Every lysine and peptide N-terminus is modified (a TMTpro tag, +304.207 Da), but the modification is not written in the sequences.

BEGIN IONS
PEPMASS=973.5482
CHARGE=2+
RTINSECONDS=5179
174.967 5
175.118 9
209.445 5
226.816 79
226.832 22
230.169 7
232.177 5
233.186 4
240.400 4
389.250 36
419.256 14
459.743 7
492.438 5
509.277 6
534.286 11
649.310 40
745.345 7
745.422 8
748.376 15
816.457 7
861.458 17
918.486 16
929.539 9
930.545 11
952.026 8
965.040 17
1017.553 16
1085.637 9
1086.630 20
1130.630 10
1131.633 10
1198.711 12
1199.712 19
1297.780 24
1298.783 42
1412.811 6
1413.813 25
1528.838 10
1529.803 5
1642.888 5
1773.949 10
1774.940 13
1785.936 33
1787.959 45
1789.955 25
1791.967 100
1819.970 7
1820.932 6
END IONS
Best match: NDDVLGVIALQDTLR (prob. 0.65) / NDDVLGVLALQDTLR (prob. 0.35)
The I/L forms fit the peaks equally well.
Precursor neutral mass: 1945.082 Da
Annotation for the leading candidate:
| m/z | ion |
|---|---|
| 649.310 | b3 |
| 389.250 | y3 |
| 1297.780 | y12 |
| 965.040 | precursor-NH3^2+ |
| 861.458 | b5 |
| 918.486 | b6 |
| 1017.553 | b7 |
| 748.376 | b4 |
| 419.256 | b1 |
| 1198.711 | y11 |
| 534.286 | b2 |
| 1131.633 | b8 M+1 |
| 1130.630 | b8 |
| 1085.637 | y10 |
| 175.118 | y1 |
| 929.539 | y8 |
| 745.422 | y6 |
| 816.457 | y7 |
| 1412.811 | y13 |

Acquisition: The proteins were cleaved with trypsin. Measurements were performed with Orbitrap Fusion Lumos as the instrument.